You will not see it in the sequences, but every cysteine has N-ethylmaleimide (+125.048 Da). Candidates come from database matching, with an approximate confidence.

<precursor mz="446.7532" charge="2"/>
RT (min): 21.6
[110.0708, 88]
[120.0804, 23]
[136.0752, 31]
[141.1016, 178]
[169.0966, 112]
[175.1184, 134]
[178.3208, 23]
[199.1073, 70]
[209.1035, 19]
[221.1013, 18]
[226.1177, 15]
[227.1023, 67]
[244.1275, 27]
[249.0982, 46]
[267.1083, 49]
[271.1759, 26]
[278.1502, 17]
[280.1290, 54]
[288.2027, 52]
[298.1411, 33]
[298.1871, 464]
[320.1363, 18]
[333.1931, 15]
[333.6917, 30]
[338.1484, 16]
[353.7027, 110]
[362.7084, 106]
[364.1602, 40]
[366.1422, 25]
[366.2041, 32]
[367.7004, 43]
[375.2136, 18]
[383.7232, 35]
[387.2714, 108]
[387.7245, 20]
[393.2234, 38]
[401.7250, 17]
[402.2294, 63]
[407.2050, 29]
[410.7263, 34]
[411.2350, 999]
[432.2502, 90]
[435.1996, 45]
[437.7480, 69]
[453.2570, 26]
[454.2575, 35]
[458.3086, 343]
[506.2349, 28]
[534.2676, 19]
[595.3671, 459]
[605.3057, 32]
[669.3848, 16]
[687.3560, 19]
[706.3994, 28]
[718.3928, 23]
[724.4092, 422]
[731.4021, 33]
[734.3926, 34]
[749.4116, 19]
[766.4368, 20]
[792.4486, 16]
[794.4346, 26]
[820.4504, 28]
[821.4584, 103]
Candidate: APEHAVIR
Reliability: confident
Runners-up: nothing close
PTMs: none | Theoretical neutral mass: 891.4926 Da | Cleavages seen: 7 of 7 | Precursor neutral mass: 891.492 Da | Order not fixed by the main ion series: none
Assigned peaks: 110.0708 -> immonium H, 141.1016 -> a2, 169.0966 -> b2, 175.1184 -> y1, 199.1073 -> int. PE-CO, 209.1035 -> int. HA, 227.1023 -> int. PE, 249.0982 -> int. EH-H2O, 267.1083 -> int. EH, 271.1759 -> y2-NH3, 280.1290 -> b3-H2O, 288.2027 -> y2, 298.1411 -> b3, 298.1871 -> y5^2, 320.1363 -> int. EHA-H2O, 338.1484 -> int. EHA, 353.7027 -> y6-H2O^2, 362.7084 -> y6^2, 364.1602 -> int. PEH, 387.2714 -> y3, 402.2294 -> y7-H2O^2, 407.2050 -> a4, 411.2350 -> y7^2, 435.1996 -> b4, 437.7480 -> prec-H2O^2, 458.3086 -> y4, 506.2349 -> b5, 534.2676 -> int. PEHAV, 595.3671 -> y5, 605.3057 -> b6, 706.3994 -> y6-H2O, 718.3928 -> b7, 724.4092 -> y6, 821.4584 -> y7

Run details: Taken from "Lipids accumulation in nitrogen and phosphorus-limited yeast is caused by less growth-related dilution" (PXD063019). Organisms in this study: Yarrowia lipolytica and Rhodotorula toruloides. Conditions of this sample: strain: IFO0880; material: cells; method: label-free data-dependent acquisition, Orbitrap Fusion Lumos. Protein cleavage by trypsin. Acquired with HCD fragmentation.